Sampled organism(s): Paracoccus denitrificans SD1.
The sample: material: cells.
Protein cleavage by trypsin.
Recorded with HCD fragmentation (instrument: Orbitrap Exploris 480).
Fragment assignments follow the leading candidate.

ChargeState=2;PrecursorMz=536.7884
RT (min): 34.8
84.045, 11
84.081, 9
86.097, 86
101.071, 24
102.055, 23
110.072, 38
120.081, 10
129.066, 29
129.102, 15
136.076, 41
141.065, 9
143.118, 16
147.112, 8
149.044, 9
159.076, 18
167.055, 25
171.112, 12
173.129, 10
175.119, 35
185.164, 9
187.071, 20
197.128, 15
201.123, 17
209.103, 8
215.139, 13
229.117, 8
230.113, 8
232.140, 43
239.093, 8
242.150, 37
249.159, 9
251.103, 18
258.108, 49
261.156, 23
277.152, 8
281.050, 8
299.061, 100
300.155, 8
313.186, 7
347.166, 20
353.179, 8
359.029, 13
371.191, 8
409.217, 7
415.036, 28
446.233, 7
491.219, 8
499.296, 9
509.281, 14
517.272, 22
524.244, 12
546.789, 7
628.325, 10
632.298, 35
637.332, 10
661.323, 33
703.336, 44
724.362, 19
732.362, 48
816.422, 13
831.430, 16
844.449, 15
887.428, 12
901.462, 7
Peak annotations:
175.119: y1+
491.219: y4+
661.323: y6+
732.362: y7+
831.430: y8+
129.066: b2+
242.150: b3+
101.071: a2+
86.097: Imm-L/I
Best match: GALVAGLSNDR
Match confidence: very high, 99%
Molecular formula: C44H77N15O16
Monoisotopic mass: 1071.5673 Da
Explained intensity: 25%
Backbone bonds with an ion: 6 of 10
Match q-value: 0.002
Protein match: Transcriptional regulator, DeoR family (Pden_4174, A1B9P4)
Residues: 248-258
Observed mass: 1071.562 Da